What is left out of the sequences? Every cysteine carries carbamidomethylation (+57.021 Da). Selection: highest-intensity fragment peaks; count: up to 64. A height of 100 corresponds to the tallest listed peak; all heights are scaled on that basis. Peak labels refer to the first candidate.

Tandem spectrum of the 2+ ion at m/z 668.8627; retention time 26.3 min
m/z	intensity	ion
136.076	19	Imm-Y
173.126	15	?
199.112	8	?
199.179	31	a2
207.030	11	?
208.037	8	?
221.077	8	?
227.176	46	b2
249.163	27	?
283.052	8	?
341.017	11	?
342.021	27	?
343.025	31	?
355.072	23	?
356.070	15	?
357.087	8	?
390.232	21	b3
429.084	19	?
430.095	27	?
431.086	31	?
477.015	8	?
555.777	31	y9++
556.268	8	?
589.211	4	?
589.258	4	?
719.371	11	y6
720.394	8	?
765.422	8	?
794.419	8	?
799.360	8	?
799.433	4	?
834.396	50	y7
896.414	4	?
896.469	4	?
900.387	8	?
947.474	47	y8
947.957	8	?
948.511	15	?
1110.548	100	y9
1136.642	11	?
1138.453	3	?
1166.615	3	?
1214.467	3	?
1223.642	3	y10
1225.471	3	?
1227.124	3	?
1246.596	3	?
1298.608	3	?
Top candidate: LLYIDCEALVK (0.99)
Modified residues: only the fixed ones
Formula: C61H101N13O18S
Calculated monoisotopic mass: 1335.7108 Da
Mass error: +0.0 ppm
Bonds covered: 5 of 10
Observed mass: 1335.711 Da
Order taken from the database: C6-K11

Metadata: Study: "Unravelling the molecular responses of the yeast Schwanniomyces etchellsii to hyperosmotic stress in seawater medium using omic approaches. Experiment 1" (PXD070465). Sample details: organism: Schwanniomyces etchellsii; strain: CECT 11406; material: yeast cells. Digestion of the proteins employed trypsin. MS instrument: TripleTOF 6600+.